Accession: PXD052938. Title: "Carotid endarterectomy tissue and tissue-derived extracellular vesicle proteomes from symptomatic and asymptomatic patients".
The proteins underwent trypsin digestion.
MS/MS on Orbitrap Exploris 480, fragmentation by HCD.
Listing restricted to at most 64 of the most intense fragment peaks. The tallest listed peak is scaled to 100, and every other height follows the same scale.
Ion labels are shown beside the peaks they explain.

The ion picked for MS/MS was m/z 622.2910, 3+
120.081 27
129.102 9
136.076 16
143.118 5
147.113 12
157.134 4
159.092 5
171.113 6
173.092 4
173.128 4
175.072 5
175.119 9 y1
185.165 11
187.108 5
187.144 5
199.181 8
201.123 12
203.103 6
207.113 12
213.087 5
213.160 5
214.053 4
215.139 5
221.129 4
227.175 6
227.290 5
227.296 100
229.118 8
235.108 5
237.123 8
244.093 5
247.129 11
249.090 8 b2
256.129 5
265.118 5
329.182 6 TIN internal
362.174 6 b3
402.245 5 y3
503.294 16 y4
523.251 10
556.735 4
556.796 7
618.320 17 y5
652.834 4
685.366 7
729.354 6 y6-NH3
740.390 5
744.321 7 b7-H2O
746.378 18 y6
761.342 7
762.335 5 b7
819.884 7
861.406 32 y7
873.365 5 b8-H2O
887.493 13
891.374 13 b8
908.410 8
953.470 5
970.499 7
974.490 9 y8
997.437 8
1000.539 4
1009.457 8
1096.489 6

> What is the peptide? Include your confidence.
TM[+15.9949]LPDSTEIDQDTINR
Confidence: 99%